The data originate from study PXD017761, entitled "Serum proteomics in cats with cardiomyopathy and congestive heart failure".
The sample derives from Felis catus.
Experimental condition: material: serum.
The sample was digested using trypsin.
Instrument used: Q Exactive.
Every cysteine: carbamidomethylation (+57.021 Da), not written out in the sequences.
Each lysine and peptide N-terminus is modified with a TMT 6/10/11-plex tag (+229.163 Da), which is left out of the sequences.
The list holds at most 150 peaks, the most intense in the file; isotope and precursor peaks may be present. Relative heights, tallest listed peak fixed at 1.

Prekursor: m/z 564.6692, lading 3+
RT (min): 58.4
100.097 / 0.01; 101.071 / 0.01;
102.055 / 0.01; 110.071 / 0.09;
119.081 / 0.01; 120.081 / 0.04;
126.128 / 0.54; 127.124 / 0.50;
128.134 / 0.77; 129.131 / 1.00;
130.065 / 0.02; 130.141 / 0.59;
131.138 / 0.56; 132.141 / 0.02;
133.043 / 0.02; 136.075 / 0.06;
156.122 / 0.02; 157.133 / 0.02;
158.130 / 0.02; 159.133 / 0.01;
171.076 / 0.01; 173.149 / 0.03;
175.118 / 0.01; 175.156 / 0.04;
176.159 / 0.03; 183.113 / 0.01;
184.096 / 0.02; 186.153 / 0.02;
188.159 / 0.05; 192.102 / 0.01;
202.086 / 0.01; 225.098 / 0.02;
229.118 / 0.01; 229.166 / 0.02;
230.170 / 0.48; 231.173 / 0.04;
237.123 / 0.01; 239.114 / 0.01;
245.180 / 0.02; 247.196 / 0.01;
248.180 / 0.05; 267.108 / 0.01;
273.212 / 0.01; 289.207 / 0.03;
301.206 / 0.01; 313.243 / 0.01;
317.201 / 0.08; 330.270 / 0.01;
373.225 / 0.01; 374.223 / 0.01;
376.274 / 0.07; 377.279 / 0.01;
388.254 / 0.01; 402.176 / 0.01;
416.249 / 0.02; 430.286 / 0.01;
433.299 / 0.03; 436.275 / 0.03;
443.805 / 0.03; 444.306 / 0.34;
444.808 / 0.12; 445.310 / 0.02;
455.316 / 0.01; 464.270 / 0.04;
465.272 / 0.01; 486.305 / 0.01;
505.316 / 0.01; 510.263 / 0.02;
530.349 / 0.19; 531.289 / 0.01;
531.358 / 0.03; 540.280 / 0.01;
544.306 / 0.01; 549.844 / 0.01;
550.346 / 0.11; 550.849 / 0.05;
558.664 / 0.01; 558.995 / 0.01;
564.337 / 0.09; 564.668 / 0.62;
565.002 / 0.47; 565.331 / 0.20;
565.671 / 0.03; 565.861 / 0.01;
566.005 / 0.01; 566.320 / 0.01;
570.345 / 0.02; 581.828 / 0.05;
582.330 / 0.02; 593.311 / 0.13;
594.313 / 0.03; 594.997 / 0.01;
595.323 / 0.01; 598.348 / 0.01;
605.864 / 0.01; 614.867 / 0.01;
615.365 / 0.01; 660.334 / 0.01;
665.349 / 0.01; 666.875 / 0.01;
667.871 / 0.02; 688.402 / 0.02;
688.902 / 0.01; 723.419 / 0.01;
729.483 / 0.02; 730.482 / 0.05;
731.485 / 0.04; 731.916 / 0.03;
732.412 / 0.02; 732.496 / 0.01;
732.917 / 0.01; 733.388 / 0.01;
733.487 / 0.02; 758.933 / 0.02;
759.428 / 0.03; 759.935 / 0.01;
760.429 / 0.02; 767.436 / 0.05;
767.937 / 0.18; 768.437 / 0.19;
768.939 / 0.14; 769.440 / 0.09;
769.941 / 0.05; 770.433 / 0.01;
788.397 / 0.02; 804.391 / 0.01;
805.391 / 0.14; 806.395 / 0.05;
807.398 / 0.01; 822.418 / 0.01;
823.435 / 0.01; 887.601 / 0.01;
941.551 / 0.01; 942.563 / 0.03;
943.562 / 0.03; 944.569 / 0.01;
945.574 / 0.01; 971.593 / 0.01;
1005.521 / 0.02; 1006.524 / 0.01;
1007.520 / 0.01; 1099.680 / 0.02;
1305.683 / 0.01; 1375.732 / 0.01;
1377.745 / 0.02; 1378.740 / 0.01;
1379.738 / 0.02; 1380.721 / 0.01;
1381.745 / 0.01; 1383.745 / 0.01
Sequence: SFEPDKPGK
Estimated probability: 0.99
Molecular formula: C69[13C]12H129N14[15N]3O21 | Calculated monoisotopic mass: 1690.9863 Da | Error: -0.3 ppm | Share of listed intensity explained: 73% | Cleavages seen: 7 of 8 | Protein match: Paraoxonase (PON1, A0ABI7WBS0) | Taxon: Felis catus | Neutral mass: 1690.986 Da
Matched peaks: 102.055 is E immonium | 120.081 is F immonium | 126.128 is reporter ion | 127.124 is reporter ion | 128.134 is reporter ion | 129.131 is reporter ion | 130.141 is reporter ion | 131.138 is reporter ion | 132.141 is reporter ion isotope | 230.170 is whole tag | 231.173 is whole tag isotope | 289.207 is a1 | 317.201 is b1 | 376.274 is y1 | 377.279 is y1 isotope | 433.299 is y2 | 436.275 is a2 | 444.306 is y4++ | 444.808 is y4++ isotope | 445.310 is y4++ 2nd isotope | 464.270 is b2 | 465.272 is b2 isotope | 530.349 is y3 | 550.346 is y6++ | 550.849 is y6++ isotope | 558.664 is precursor-H2O+++ | 558.995 is precursor-NH3+++ | 564.668 is precursor+++ | 565.002 is precursor+++ isotope | 570.345 is int. PDK | 581.828 is b6++ | 582.330 is b6++ isotope | 593.311 is b3 | 594.313 is b3 isotope | 605.864 is y7-H2O++ | 614.867 is y7++ | 615.365 is y7++ isotope | 688.402 is y8++ | 688.902 is y8++ isotope | 805.391 is b5 | 806.395 is b5 isotope | 807.398 is b5 2nd isotope | 887.601 is y4 | 1099.680 is y6